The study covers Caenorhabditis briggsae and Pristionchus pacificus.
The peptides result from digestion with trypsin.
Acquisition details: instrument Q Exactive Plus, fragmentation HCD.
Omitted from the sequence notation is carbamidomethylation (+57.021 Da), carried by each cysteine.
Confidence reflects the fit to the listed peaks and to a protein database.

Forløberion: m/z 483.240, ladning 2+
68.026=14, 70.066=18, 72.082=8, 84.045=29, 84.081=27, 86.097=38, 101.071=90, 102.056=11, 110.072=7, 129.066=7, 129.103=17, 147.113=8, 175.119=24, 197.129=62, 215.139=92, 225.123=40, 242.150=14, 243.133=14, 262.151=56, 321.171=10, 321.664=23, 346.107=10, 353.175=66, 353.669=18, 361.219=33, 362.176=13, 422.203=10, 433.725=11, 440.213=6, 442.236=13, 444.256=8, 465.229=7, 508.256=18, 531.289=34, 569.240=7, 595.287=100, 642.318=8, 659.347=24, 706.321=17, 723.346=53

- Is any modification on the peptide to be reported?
  Yes. To report: oxidation on M5.

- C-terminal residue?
  R, arginine.

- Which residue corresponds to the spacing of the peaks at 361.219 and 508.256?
  A residue mass of 147.035, that of methionine (M) with oxidation, matches the observed gap of 147.037.

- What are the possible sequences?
  * ELQSM(ox)VSR [99%]

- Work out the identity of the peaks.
  72.082: immonium V; 84.045: immonium E-H2O; 86.097: immonium L/I; 101.071: immonium Q; 102.056: a1; 175.119: y1; 215.139: a2; 225.123: b2-H2O; 242.150: int LQ; 243.133: b2; 262.151: y2; 353.175: y6-H2O²⁺; 361.219: y3; 362.176: y6²⁺; 440.213: b4-H2O; 444.256: y4-CH4SO; 508.256: y4; 531.289: y5-CH4SO; 595.287: y5; 659.347: y6-CH4SO; 706.321: y6-NH3; 723.346: y6

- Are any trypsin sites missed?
  Zero missed sites.

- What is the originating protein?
  Ifa-1 (WBGene00093410, A0A2A6D1W1, Pristionchus pacificus), residues 1236 to 1243 (not unique: other genes encoding it, 2).

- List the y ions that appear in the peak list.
  y1, y2, y3, y4, y5 and y6.

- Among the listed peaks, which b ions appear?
  b2.